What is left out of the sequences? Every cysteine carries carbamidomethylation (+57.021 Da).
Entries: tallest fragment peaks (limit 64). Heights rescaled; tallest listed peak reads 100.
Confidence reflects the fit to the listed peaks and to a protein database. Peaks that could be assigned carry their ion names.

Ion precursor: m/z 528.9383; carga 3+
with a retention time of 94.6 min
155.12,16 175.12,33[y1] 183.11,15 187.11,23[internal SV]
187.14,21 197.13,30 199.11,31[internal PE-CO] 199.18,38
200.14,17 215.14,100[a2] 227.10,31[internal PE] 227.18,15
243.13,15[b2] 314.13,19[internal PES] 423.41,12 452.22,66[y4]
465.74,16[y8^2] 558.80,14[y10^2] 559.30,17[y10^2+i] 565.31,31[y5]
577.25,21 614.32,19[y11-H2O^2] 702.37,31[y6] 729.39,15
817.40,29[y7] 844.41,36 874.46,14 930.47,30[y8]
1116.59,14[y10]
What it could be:
1) ELPESVLDHLGGYR (0.99)
Molecular formula: C70H109N19O23
Theoretical neutral mass: 1583.7944 Da
Error: -0.8 ppm
Matched intensity: 67%
Bonds covered: 8 of 13
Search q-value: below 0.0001
Protein: Glycoside hydrolase, family 15 (Rmet_0356, Q1LRI4)
Precursor neutral mass: 1583.793 Da
Order not shown by the fragments: E1-L2, P3-E4, S5-V6, G11-Y13

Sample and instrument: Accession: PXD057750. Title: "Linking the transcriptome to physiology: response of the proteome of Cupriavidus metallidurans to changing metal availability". Origin (species): Cupriavidus metallidurans CH34. Sample conditions: medium: Tris-buffered mineral salt medium with sodium gluconate. The peptides result from digestion with trypsin. Acquisition details: instrument Orbitrap Exploris 480, fragmentation HCD.